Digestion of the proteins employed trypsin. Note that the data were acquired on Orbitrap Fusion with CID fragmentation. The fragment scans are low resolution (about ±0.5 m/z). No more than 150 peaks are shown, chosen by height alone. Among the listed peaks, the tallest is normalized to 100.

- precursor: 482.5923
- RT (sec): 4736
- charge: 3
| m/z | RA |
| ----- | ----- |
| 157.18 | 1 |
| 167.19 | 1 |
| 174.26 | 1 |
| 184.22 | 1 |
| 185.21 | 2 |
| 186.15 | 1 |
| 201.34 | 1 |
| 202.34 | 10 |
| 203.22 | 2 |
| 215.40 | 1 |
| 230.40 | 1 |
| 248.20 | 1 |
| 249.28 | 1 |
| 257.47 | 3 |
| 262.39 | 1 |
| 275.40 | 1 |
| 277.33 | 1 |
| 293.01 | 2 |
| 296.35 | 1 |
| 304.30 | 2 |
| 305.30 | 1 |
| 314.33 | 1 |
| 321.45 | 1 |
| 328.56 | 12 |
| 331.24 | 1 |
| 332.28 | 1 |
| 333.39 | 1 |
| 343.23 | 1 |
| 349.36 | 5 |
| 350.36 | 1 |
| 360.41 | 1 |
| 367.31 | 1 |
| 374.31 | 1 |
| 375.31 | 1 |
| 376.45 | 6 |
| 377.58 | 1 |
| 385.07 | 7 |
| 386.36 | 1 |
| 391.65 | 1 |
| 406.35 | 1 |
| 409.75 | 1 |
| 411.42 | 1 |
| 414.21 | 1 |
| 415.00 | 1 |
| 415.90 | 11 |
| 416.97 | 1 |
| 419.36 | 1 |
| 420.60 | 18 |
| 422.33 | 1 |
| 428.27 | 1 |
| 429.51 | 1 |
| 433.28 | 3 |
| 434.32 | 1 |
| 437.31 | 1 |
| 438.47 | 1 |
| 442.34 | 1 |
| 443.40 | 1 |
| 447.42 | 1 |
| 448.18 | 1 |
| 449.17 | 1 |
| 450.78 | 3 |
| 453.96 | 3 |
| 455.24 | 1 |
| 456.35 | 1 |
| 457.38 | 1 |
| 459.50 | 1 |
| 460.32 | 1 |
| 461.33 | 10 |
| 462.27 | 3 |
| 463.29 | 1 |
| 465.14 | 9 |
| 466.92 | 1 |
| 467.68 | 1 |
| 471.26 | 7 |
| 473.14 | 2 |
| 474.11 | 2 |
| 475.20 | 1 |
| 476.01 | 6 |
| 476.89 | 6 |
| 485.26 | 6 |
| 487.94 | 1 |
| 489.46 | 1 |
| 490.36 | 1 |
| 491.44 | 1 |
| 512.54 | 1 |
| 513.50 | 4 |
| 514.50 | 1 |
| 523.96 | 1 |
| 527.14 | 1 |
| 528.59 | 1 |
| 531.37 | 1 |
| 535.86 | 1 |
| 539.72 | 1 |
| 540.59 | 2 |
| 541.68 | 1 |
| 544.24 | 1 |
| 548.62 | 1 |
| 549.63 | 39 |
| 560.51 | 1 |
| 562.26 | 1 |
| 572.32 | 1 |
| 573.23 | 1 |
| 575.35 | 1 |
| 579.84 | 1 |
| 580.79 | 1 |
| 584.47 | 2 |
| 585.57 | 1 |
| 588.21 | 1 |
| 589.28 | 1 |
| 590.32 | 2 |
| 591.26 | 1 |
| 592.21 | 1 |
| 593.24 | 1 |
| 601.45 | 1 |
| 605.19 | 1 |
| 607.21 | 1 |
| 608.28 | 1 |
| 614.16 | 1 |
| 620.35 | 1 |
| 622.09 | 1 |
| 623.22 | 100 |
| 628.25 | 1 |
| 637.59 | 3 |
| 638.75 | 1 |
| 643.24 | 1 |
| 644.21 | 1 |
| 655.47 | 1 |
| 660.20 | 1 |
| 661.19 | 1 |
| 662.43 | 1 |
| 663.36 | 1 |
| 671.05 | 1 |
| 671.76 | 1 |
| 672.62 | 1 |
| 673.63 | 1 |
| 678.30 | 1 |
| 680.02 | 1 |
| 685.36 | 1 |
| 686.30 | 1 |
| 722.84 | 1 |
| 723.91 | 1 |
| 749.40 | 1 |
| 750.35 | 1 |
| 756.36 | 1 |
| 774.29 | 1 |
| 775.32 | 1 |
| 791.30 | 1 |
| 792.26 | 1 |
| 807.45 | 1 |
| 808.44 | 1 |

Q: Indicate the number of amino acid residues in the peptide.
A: A total of 11 residues.

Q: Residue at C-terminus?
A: Lysine, symbol K.

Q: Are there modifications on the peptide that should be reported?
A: Yes. On the peptide: a TMT 6/10/11-plex tag on K11.

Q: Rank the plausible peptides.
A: SNFEEALAAHK[TMT6plex] (confident)

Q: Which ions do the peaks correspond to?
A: 185.21 -> b2-NH3 | 202.34 -> b2 | 257.47 -> y2 2+ | 328.56 -> y4 2+ | 349.36 -> b3 | 350.36 -> b3 isotope | 376.45 -> y1 | 377.58 -> y1 isotope | 385.07 -> y5 2+ | 415.90 -> y9 3+ | 420.60 -> y6 2+ | 461.33 -> b4-NH3 | 462.27 -> b4-NH3 isotope | 513.50 -> y2 | 514.50 -> y2 isotope | 549.63 -> y8 2+ | 584.47 -> y3 | 585.57 -> y3 isotope | 590.32 -> b5-NH3 | 591.26 -> b5-NH3 isotope | 623.22 -> y9 2+ | 637.59 -> y4-H2O | 638.75 -> y4-H2O isotope

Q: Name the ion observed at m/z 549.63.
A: m/z 549.63 is due to y8 2+, that is, the last 8 residues (EEALAAHK), charge 2+.

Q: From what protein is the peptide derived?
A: Protein disulfide-isomerase (P4hb, P09103), residues 34 to 44.

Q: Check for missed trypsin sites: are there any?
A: Missed cleavages: none.